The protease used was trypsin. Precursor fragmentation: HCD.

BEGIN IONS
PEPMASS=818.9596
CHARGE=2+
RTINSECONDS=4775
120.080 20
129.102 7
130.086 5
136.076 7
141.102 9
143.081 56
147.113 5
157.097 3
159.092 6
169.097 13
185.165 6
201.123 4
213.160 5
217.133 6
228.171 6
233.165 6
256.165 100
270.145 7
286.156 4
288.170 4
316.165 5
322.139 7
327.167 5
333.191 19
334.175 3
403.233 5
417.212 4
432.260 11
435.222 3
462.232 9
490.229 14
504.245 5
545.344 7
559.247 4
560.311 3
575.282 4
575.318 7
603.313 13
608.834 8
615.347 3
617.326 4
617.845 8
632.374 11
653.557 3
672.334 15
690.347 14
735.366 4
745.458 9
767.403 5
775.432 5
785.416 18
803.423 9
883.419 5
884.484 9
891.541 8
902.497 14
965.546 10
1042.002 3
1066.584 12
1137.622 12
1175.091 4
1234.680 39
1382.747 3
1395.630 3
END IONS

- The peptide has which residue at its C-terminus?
  The residue is lysine (K).

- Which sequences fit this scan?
  [Carbamyl]-VLFPATGYLSIVWK - firm, 99%

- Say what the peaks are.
  147.113 y1; 333.191 y2; 432.260 y3; 545.344 y4; 632.374 y5; 745.458 y6; 965.546 y8; 1066.584 y9; 1137.622 y10; 1234.680 y11; 617.845 y11²⁺; 143.081 b1; 256.165 b2; 403.233 b3; 129.102 y1-H2O; 130.086 y1-NH3; 316.165 y2-NH3; 615.347 y5-NH3; 560.311 y10-H2O²⁺; 608.834 y11-H2O²⁺; 228.171 a2; 141.102 int(PA-CO); 169.097 int(PA); 185.165 int(IV-CO); 201.123 int(LS); 213.160 int(IV); 270.145 int(PAT); 286.156 int(VW); 322.139 int(TGY); 327.167 int(PATG); 334.175 int(GYL); 417.212 int(FPAT); 435.222 int(TGYL); 490.229 int(PATGY); 603.313 int(PATGYL); 120.080 imm F; 136.076 imm Y; 159.092 imm W

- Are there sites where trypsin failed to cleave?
  None present.

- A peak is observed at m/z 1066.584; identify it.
  Ion y9 is the peak at m/z 1066.584: the last 9 residues (TGYLSIVWK), charge 1+.

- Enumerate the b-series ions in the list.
  b1, b2 and b3.

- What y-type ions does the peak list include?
  y1, y2, y3, y4, y5, y6, y8, y9, y10 and y11.